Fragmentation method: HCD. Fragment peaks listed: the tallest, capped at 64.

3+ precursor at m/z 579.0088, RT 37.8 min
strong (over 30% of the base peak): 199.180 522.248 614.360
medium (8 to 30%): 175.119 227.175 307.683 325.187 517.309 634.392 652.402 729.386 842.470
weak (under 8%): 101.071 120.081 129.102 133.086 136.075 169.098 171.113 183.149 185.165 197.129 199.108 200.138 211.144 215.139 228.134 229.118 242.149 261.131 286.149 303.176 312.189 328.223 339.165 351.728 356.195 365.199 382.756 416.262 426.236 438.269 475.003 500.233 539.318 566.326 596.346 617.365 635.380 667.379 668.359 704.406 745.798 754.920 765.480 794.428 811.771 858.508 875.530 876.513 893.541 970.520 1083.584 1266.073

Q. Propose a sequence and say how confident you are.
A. LLTPLNLQIDPTIQR
Estimated confidence: 98%

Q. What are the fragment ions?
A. immonium Q (101.071) | internal TP-CO (171.113) | y1 (175.119) | internal PL-CO (183.149) | internal LT-H2O (197.129) | internal TP (199.108) | a2 (199.180) | internal LN-CO (200.138) | internal PL (211.144) | internal LT (215.139) | b2 (227.175) | internal LN (228.134) | internal ID (229.118) | internal LQ (242.149) | y2-NH3 (286.149) | y2 (303.176) | y5++ (307.683) | internal LTP (312.189) | internal PLN (325.187) | b3 (328.223) | y6-H2O++ (356.195) | y6++ (365.199) | y3 (416.262) | internal TPLN (426.236) | internal PLNL (438.269) | y4 (517.309) | internal PLNLQ (566.326) | y5-H2O (596.346) | y5 (614.360) | b6-H2O (634.392) | b6-NH3 (635.380) | b6 (652.402) | y12++ (704.406) | y6 (729.386) | y13++ (754.920) | b7 (765.480) | y7 (842.470) | b8-H2O (875.530) | b8-NH3 (876.513) | b8 (893.541) | y8 (970.520)

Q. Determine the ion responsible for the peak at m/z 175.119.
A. m/z 175.119: y1, the last residue (R), charge 1+.